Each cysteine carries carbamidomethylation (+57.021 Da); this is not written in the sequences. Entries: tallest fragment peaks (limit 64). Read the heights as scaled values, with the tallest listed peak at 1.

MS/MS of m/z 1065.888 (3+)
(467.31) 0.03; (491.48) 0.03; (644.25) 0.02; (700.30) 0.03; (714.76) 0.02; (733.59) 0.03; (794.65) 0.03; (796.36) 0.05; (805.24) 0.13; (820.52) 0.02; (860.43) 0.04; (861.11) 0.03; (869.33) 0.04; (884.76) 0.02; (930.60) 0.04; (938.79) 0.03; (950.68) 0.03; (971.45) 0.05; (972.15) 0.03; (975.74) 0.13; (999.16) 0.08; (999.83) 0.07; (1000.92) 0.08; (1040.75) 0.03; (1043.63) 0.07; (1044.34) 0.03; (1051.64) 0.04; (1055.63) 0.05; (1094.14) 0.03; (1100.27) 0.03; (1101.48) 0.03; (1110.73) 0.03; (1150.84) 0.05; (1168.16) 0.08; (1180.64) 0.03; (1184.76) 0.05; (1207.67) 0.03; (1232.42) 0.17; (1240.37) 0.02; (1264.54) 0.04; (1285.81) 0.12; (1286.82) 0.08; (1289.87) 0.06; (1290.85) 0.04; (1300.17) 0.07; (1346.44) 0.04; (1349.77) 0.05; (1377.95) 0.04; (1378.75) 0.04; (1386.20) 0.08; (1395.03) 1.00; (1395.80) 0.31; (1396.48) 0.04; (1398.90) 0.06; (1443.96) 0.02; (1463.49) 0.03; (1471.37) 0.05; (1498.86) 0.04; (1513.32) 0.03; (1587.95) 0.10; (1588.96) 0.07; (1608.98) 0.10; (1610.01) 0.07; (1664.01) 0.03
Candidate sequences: {"TVAK[Label:13C(6)15N(2)]PIDEFTSGGFEPILTESYQADK[Label:13C(6)15N(2)]VTK[Label:13C(6)15N(2)]": "99%"}
Modified residues: a heavy SILAC label on K4, a heavy SILAC label on K26 and a heavy SILAC label on K29 | Theoretical neutral mass: 3194.6449 Da | Matched intensity: 55% | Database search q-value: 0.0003 | Protein: 2-oxoglutarate dehydrogenase E1 component (odhA, A6QGW6) | Protein's organism: Staphylococcus aureus
Fragment matches: 1395.03 -> y25^2; 1232.42 -> y22^2; 975.74 -> y26^3; 805.24 -> y14^2; 1285.81 -> y11; 1587.95 -> b15; 1608.98 -> y14; 1286.82 -> y11+i; 1610.01 -> y14+i; 1588.96 -> b15+i; 1043.63 -> y19^2; 1398.90 -> y12; 1289.87 -> y23^2; 1055.63 -> y9; 1184.76 -> y10; 1346.44 -> y24^2; 1094.14 -> y20^2; 1110.73 -> b10; 950.68 -> y8-18; 794.65 -> b15^2; 733.59 -> b7; 491.48 -> y4

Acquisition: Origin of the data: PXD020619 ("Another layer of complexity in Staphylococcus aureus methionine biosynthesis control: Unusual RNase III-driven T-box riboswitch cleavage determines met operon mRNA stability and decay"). Origin (species): Staphylococcus aureus subsp. aureus str. Newman. The sample: strain: Newman; material: cells; medium: chemically defined medium without methionine; treatment: methionine addition after methionine deprivation; dose: 10 mM methionine. The sample was digested using trypsin. The fragment scans are low resolution (about ±0.5 m/z).